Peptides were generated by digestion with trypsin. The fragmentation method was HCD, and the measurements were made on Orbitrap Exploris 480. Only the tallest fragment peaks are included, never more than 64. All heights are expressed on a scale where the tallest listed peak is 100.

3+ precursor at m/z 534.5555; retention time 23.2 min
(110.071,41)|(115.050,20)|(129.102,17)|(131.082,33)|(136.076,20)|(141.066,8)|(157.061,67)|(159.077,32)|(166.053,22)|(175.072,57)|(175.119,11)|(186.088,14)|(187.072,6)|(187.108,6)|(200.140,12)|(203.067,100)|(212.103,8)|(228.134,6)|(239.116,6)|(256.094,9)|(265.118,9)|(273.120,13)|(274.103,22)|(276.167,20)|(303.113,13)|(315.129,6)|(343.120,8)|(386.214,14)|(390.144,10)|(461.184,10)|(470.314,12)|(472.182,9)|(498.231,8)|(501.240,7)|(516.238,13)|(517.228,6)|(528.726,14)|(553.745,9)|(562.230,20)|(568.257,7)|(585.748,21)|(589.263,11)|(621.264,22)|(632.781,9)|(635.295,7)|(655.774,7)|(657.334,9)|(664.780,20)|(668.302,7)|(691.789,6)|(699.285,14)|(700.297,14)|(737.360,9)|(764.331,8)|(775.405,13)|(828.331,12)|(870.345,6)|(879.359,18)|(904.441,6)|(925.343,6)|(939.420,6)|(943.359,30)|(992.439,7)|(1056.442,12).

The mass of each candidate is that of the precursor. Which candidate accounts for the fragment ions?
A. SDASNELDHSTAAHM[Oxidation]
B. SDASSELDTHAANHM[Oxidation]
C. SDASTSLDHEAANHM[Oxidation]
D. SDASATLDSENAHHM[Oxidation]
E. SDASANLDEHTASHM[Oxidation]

Final answer: E, SDASANLDEHTASHM[Oxidation]. Match counts for b and y ions: 8 for A, 7 for B, 7 for C, 8 for D and 17 for E.

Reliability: near certain
What each peak is:
y1	166.05
y2	303.11
y3	390.14
y4	461.18
y5	562.23
y6	699.29
y7	828.33
y8	943.36
y8 2+	472.18
y9	1056.44
y9 2+	528.73
y10 2+	585.75
y11 2+	621.26
y12 2+	664.78
y13 2+	700.30
b2	203.07
b3	274.10
y2-CH4SO	239.12
y5-CH4SO	498.23
y7-CH4SO	764.33
y8-CH4SO	879.36
y8-H2O	925.34
y9-CH4SO	992.44
y10-CH4SO 2+	553.75
y11-CH4SO 2+	589.26
y12-CH4SO 2+	632.78
y12-H2O 2+	655.77
y13-CH4SO 2+	668.30
y13-NH3 2+	691.79
b3-H2O	256.09
a2	175.07
internal-AS-CO	131.08
internal-AS-H2O	141.07
internal-AS	159.08
internal-AN	186.09
internal-DA	187.07
internal-NL-CO	200.14
internal-NL	228.13
internal-SAN	273.12
Imm-H	110.07